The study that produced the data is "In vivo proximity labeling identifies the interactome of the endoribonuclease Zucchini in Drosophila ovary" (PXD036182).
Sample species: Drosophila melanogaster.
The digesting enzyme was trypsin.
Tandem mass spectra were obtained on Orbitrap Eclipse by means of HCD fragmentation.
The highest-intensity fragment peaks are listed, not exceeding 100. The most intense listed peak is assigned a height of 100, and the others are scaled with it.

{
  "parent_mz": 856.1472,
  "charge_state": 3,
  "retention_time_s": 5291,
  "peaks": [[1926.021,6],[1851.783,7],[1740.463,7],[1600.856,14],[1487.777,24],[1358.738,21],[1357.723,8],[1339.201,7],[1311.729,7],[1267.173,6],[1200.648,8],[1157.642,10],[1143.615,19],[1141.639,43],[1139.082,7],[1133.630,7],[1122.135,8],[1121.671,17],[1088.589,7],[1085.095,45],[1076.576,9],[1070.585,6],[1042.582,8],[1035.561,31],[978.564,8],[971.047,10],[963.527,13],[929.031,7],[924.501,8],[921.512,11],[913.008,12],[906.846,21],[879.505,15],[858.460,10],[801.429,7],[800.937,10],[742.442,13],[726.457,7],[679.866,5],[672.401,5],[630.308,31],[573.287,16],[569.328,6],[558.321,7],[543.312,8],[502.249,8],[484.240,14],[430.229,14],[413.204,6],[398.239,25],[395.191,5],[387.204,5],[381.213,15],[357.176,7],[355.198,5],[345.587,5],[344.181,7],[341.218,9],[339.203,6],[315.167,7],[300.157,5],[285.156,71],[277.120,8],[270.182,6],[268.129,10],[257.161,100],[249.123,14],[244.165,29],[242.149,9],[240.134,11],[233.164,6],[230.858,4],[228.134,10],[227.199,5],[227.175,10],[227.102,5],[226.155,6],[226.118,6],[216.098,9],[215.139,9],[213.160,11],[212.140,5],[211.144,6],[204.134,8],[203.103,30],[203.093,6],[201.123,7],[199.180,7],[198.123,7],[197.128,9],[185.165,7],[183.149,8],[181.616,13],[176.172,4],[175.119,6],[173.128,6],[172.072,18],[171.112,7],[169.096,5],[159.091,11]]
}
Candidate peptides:
#1 [Carbamidomethyl]-NLLVEVQLLESKTYHALSNLPK, more likely than not
Annotation:
172.07	b1+
173.13	int. LS-CO
183.15	int. LP-CO
185.17	int. LV-CO
199.18	int. LL-CO
201.12	int. LS
211.14	int. LP
213.16	int. LV
226.16	y2-H2O+
227.18	int. LL
228.13	int. VQ
242.15	int. QL
244.17	y2+
257.16	a2+
268.13	b2-NH3+
285.16	b2+
315.17	int. LSN
341.22	int. VQL
357.18	int. EVQ
381.21	b3-NH3+
398.24	b3+
558.32	y5+
679.87	y12++
742.44	y7+
800.94	y14++
879.51	y8+
913.01	b15++
921.51	y16++
971.05	y17++
1035.56	y18++
1042.58	y9+
1076.58	y19-NH3++
1085.10	y19++
1141.64	y20++
1143.62	y10+
1358.74	y12+
1487.78	y13+
1600.86	y14+